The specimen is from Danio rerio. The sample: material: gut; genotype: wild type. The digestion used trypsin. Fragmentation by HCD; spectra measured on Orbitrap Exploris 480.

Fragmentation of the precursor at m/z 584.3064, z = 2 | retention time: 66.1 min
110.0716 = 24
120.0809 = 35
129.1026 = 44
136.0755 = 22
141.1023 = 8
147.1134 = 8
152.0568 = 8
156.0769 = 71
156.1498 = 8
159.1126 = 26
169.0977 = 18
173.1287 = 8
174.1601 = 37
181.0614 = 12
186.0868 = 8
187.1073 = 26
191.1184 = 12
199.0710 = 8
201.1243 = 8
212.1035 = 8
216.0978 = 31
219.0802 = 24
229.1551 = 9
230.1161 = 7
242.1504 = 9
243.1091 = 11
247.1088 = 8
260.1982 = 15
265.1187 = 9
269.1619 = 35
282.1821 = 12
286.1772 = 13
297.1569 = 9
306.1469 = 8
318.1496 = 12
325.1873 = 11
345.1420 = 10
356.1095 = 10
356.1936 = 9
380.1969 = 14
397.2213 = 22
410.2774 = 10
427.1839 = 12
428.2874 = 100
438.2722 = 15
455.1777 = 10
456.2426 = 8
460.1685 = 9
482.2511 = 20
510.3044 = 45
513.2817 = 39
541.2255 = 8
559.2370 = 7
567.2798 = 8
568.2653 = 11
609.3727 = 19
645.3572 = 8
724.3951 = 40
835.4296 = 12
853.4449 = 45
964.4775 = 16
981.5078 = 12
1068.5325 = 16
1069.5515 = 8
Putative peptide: VSQEDVLQLH
Probability correct: 99%
Modifications: none; Chemical formula: C50H82N14O18; Share of listed intensity explained: 48%; Backbone bonds with an ion: 9 of 9; Precursor neutral mass: 1166.598 Da; Peptide ends: one end was not made by the enzyme
Ions assigned: 110.0716 (imm. H), 156.0769 (y1), 159.1126 (a2), 169.0977 (b2-18), 187.1073 (b2), 216.0978 (internal SQ), 242.1504 (internal LQ), 269.1619 (y2), 297.1569 (b3-18), 345.1420 (internal SQE), 380.1969 (y3-17), 397.2213 (y3), 427.1839 (b4-17), 456.2426 (internal DVLQ), 460.1685 (internal SQED), 482.2511 (y8-18^2), 510.3044 (y4), 541.2255 (b5-18), 559.2370 (b5), 609.3727 (y5), 724.3951 (y6), 835.4296 (y7-18), 853.4449 (y7), 964.4775 (y8-17), 981.5078 (y8), 1068.5325 (y9)